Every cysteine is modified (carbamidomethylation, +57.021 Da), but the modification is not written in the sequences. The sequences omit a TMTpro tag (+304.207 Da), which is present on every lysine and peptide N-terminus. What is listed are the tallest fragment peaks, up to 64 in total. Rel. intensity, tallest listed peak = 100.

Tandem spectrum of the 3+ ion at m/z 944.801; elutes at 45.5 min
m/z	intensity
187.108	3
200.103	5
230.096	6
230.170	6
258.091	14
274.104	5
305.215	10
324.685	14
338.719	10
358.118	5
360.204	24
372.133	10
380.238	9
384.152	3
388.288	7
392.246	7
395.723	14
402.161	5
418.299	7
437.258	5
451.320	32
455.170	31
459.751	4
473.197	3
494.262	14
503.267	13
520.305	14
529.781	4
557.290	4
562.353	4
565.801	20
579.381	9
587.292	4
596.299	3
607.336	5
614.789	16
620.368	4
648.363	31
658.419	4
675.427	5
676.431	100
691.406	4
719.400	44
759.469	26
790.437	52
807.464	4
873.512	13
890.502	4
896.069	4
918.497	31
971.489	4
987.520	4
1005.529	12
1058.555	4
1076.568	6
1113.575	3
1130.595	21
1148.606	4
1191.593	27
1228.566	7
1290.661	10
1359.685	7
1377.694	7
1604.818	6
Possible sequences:
1. SQQAAQSADVSLNPCNT(+79.97)PQK, 99%
PTMs: phosphorylation on T17 | Chemical formula: C102[13C]14H193N30[15N]4O43PS | Share of listed intensity explained: 77% | Cleavages seen: 16 of 19 | Stretches of unproven order: L12-N13, P14-C15, N16-T17
Peak labels:
187.11 → int(VS)
200.10 → int(QA)
230.10 → int(PC-CO)
258.09 → int(PC)
274.10 → int(SAD)
305.22 → intact tag
338.72 → y3^2
372.13 → int(NPC)
380.24 → y4-H3PO4^2
392.25 → b1
402.16 → int(QSAD)
437.26 → y5-H3PO4^2
451.32 → y1
520.31 → b2
562.35 → y2-NH3
565.80 → y7-H3PO4^2
579.38 → y2
614.79 → y7^2
620.37 → a3
648.36 → b3
658.42 → y3-H2O
676.43 → y3
691.41 → a4
719.40 → b4
759.47 → y4-H3PO4
790.44 → b5
873.51 → y5-H3PO4
890.50 → a6
918.50 → b6
971.49 → y5
987.52 → b7-H2O
1005.53 → b7
1058.56 → b8-H2O
1076.57 → b8
1130.60 → y7-H3PO4
1191.59 → b9
1228.57 → y7
1290.66 → b10
1359.69 → b11-H2O
1377.69 → b11
1604.82 → b13

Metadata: The sample originates from Homo sapiens. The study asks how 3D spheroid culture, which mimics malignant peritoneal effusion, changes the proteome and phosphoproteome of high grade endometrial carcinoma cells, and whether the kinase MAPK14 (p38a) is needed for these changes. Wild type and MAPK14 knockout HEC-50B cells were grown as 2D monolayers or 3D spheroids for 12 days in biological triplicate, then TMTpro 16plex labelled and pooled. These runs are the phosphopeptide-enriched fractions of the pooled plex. Enzymatic digestion was performed using trypsin. Instrument: Orbitrap Exploris 480, HCD.